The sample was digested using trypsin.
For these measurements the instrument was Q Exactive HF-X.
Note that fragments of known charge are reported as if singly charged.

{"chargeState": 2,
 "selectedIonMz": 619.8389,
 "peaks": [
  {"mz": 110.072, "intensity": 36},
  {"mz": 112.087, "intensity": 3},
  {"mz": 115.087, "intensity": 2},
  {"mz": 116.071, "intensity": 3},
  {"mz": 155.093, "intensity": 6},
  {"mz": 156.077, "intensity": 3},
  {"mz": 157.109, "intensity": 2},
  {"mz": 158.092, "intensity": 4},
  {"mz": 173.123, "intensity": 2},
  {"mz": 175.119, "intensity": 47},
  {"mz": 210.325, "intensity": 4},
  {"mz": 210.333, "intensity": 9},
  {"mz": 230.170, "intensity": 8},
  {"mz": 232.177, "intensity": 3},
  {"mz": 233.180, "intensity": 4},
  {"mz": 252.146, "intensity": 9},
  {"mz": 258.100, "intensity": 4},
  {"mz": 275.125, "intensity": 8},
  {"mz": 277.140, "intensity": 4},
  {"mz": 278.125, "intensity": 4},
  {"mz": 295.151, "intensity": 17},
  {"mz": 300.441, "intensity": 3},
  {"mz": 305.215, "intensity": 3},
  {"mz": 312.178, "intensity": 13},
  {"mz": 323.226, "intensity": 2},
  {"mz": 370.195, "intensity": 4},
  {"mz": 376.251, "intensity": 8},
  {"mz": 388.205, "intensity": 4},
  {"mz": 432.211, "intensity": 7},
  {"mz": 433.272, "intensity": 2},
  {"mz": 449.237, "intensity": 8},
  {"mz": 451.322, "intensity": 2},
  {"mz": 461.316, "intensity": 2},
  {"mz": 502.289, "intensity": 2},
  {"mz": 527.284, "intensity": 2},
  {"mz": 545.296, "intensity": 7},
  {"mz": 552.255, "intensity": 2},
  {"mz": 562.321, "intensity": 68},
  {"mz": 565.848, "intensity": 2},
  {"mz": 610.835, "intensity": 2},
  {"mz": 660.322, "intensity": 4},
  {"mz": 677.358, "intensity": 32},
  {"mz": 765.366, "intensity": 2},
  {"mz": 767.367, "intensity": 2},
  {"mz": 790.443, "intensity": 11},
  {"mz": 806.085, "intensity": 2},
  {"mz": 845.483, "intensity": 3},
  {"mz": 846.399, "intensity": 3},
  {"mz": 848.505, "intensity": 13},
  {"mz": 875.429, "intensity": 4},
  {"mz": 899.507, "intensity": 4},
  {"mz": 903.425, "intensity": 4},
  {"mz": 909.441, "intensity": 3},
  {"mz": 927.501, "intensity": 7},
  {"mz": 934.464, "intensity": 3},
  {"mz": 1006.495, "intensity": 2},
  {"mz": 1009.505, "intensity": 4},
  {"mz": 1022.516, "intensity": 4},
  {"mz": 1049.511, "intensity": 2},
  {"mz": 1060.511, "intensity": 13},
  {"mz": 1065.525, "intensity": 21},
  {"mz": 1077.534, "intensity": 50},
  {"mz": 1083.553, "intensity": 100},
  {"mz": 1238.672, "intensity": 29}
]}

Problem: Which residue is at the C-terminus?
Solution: The residue is arginine (R).

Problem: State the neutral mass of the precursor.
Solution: Multiplying (m/z − 1.00728) by 2 gives a neutral mass of 1237.663 Da.

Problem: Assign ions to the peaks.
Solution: {"imm H": 110.07, "imm R-NH3": 112.09, "y1-H2O": 157.11, "y1-NH3": 158.09, "y1": 175.12, "int. HH": 275.13, "y2-NH3": 295.15, "whole tag": 305.22, "y2": 312.18, "b1": 376.25, "y3": 449.24, "y4-NH3": 545.30, "int. WDLH": 552.26, "prec-H2O++": 610.84, "y5-NH3": 660.32, "b3": 677.36, "b4": 790.44, "y6-NH3": 846.40, "a5": 899.51, "b5": 927.50, "prec": 1238.67}

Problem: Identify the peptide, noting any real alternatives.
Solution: [TMTpro]-AWDLHHR [confident, 99%]

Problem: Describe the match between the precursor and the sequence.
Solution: The m/z should be 619.8393 in theory, so the error is -0.7 ppm.

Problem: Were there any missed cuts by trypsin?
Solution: Zero missed sites.

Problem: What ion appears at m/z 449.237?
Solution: Identity of m/z 449.237: y3 - the last 3 residues (HHR), charge 1+.

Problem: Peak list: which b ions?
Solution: b1, b3, b4 and b5.